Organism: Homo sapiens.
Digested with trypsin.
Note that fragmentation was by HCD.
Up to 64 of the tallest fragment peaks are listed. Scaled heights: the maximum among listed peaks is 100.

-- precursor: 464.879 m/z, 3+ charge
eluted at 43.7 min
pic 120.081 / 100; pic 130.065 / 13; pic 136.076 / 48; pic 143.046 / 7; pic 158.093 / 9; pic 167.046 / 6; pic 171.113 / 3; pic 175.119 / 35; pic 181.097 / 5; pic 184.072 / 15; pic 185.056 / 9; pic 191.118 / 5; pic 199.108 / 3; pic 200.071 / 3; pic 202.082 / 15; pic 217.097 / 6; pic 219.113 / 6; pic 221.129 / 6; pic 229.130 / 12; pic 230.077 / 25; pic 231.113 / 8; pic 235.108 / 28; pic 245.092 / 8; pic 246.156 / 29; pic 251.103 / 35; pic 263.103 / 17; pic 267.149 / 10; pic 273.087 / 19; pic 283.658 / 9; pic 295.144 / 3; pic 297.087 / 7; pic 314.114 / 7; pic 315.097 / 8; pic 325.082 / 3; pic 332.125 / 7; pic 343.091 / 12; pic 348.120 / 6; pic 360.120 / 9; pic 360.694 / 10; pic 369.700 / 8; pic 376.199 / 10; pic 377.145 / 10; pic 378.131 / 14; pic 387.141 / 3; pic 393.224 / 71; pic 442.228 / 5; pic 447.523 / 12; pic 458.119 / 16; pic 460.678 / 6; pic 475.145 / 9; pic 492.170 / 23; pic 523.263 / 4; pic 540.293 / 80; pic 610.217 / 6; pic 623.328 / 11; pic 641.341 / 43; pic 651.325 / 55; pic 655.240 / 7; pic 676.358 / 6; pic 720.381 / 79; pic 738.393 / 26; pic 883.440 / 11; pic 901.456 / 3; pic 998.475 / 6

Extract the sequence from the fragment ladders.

With m/z 464.879 and charge 3+, the precursor has a neutral mass of 1391.615 Da.

Reading from the C-terminal end, the y series starts at water plus a proton (19.018):
y1 175.119: +156.101 = R
y2 246.156: +71.037 = A
y3 393.224: +147.068 = F
y4 540.293: +147.069 = F
y5 641.341: +101.048 = T
y6 738.393: +97.052 = P
y7 901.456: +163.063 = Y
Step from the last y ion to MH+: 491.17 = residues left unassigned

b ions read from the N-terminal end; the starting point is a proton (1.007):
b2 230.077: +229.070 = possibly D + N
b3 377.145: +147.068 = F
b4 492.170: +115.025 = D
b5 655.240: +163.070 = Y

These steps get as far as <gap 229.070>FDYPTFFAR, leaving the gaps open.

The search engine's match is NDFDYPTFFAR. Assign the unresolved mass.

229.070: ND, 229.070 by calculation
Calculated mass 1391.615 Da; observed 1391.615 Da.

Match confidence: very strong
Fragment assignments:
m/z 120.081: Imm-F
m/z 540.293: y4
m/z 720.381: y6-H2O
m/z 393.224: y3
m/z 136.076: Imm-Y
m/z 641.341: y5
m/z 175.119: y1
m/z 246.156: y2
m/z 235.108: int. DF-CO
m/z 738.393: y6
m/z 230.077: b2
m/z 492.170: b4
m/z 263.103: int. DF
m/z 202.082: a2
m/z 378.131: int. DFD
m/z 229.130: y2-NH3
m/z 623.328: y5-H2O
m/z 883.440: y7-H2O
m/z 360.694: y6-H2O(2+)
m/z 267.149: int. FF-CO
m/z 377.145: b3
m/z 376.199: y3-NH3
m/z 360.120: b3-NH3
m/z 158.093: y1-NH3
m/z 475.145: b4-NH3
m/z 369.700: y6(2+)
m/z 655.240: b5
m/z 219.113: int. FA
m/z 998.475: y8-H2O
m/z 181.097: int. PT-H2O
m/z 191.118: int. FA-CO
m/z 442.228: y7-H2O(2+)
m/z 523.263: y4-NH3
m/z 901.456: y7
m/z 171.113: int. PT-CO
m/z 295.144: int. FF
m/z 199.108: int. PT